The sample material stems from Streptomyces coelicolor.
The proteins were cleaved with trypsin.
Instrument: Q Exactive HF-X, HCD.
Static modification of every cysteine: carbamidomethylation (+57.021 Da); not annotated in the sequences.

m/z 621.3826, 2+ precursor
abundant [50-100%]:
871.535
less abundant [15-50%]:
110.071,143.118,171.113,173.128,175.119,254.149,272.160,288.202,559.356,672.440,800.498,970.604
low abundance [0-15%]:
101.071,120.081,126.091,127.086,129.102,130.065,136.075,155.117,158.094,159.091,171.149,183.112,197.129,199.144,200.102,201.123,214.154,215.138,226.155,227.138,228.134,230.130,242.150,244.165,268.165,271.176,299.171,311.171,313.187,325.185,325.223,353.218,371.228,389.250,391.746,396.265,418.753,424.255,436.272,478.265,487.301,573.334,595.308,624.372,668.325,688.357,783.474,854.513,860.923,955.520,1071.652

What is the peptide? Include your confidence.
#1 GLTVAQLK(ac)TLR [confident]

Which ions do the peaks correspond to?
[(175.119, "y1"), (288.202, "y2"), (389.250, "y3"), (559.356, "y4"), (672.440, "y5"), (800.498, "y6"), (871.535, "y7"), (436.272, "y7²⁺"), (970.604, "y8"), (1071.652, "y9"), (171.113, "b2"), (272.160, "b3"), (371.228, "b4"), (158.094, "y1-NH3"), (271.176, "y2-NH3"), (783.474, "y6-NH3"), (391.746, "y6-H2O²⁺"), (854.513, "y7-NH3"), (254.149, "b3-H2O"), (353.218, "b4-H2O"), (424.255, "b5-H2O"), (143.118, "a2"), (244.165, "a3"), (173.128, "int TV-CO"), (183.112, "int TV-H2O"), (197.129, "int LT-H2O"), (200.102, "int AQ"), (201.123, "int TV"), (214.154, "int QL-CO"), (215.138, "int LT"), (242.150, "int QL"), (299.171, "int VAQ"), (313.187, "int AQL"), (101.071, "immonium Q"), (126.091, "immonium K(ac)-NH3")]